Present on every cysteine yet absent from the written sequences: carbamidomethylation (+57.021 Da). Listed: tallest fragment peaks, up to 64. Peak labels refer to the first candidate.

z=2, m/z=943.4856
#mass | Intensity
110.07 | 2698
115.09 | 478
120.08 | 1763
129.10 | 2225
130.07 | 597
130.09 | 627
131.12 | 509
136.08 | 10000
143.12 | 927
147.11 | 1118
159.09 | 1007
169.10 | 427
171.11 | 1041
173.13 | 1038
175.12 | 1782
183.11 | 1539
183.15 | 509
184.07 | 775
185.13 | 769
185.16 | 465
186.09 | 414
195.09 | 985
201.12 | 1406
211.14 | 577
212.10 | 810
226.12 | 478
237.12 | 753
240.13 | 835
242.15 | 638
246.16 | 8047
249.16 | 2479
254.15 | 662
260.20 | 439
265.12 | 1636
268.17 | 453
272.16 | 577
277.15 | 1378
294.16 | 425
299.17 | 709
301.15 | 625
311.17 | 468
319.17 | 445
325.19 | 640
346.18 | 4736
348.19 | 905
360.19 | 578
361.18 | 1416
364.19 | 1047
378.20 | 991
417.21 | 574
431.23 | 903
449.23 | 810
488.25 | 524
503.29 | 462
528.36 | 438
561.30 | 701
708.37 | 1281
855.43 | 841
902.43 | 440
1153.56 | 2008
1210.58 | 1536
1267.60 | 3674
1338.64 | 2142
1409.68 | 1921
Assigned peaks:
m/z 175.12: y1
m/z 246.16: y2
m/z 361.18: y3
m/z 561.30: y5
m/z 708.37: y6
m/z 855.43: y7
m/z 1153.56: y10
m/z 1210.58: y11
m/z 1267.60: y12
m/z 1338.64: y13
m/z 1409.68: y14
m/z 201.12: b2
m/z 364.19: b3
m/z 183.11: b2-H2O
m/z 346.18: b3-H2O
m/z 173.13: a2
m/z 185.13: int. IA
m/z 186.09: int. AGG
m/z 212.10: int. PN
m/z 237.12: int. TY-CO
m/z 249.16: int. YI-CO
m/z 265.12: int. TY
m/z 277.15: int. YI
m/z 348.19: int. YIA
m/z 360.19: int. TYI-H2O
m/z 378.20: int. TYI
m/z 120.08: F immonium
m/z 136.08: Y immonium
Match: VTYIAAGGPNSFFTVDAR
Estimated probability: 0.90
Elemental formula: C86H128N22O26
Calculated mass: 1884.9370 Da
Bonds covered: 13 of 17
Protein: Mitochondrial protein Fmp25 (NCU02267, V5IMN7)
Taxon: Neurospora crassa
Measured neutral mass: 1884.957 Da
Residues the ladder does not order: V1-T2, P9-S11, T14-V15

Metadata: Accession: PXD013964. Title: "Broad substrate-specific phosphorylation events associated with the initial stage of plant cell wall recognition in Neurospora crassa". The sample originates from Neurospora crassa. Sample conditions: strain: FGSC 2489; genotype: wild type; medium: Vogel's salts, pre-grown on 2% sucrose; treatment: D-galacturonic acid + L-rhamnose; dose: 1 mM each; time: 2 minute. Digest: trypsin. What were the spectra measured on? Q Exactive.